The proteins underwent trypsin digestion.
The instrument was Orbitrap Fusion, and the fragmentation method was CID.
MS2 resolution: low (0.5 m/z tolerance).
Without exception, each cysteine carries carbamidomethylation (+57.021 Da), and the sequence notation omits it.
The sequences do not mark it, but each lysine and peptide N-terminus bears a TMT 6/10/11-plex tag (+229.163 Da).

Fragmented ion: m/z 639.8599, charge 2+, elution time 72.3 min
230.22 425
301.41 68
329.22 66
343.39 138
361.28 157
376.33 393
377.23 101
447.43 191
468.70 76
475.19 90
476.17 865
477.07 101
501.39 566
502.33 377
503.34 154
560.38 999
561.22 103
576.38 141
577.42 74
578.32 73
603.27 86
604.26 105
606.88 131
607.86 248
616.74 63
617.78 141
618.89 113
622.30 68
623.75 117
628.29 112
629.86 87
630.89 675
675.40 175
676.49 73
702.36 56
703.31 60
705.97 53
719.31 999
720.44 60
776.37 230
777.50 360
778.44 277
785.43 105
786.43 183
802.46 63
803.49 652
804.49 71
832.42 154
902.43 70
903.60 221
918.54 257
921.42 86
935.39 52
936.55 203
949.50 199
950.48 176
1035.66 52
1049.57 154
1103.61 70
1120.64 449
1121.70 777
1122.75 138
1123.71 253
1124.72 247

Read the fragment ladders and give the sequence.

The precursor's neutral mass is 1277.705 Da, given m/z 639.8599 and charge 2+.

y ions in order from the C-terminus, measured from water plus a proton (19.018):
y1 376.33: +357.31 = K(+229.16)
y2 447.43: +71.10 = A
y3 560.38: +112.95 = L/I
y4 675.40: +115.02 = D
y5 803.49: +128.09 = Q
y6 918.54: +115.05 = D
Subtracting the last y ion from MH+: 360.17 = M with the terminal +229.16

Beginning at a proton (1.007), read the b ions from the N-terminus:
b1 361.28: +360.27 = M with the terminal +229.16
b2 476.17: +114.89 = D
b3 604.26: +128.09 = Q
b4 719.31: +115.05 = D
b5 832.42: +113.11 = L/I
b6 903.60: +71.18 = A
From the last b ion up to MH+ less water: 357.10 = K(+229.16)

The assignment is MDQDLAK, and calculation gives its mass as 1277.706 Da. Caveat: nothing in these steps tells L from I.

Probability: 99%
Assigned peaks:
* 329.22 = y4-H2O++
* 361.28 = b1
* 376.33 = y1
* 377.23 = y1 13C
* 447.43 = y2
* 476.17 = b2
* 477.07 = b2 13C
* 560.38 = y3
* 561.22 = y3 13C
* 576.38 = a3
* 604.26 = b3
* 630.89 = prec-H2O++
* 675.40 = y4
* 676.49 = y4 13C
* 702.36 = b4-NH3
* 719.31 = b4
* 720.44 = b4 13C
* 786.43 = y5-NH3
* 803.49 = y5
* 832.42 = b5
* 903.60 = b6
* 918.54 = y6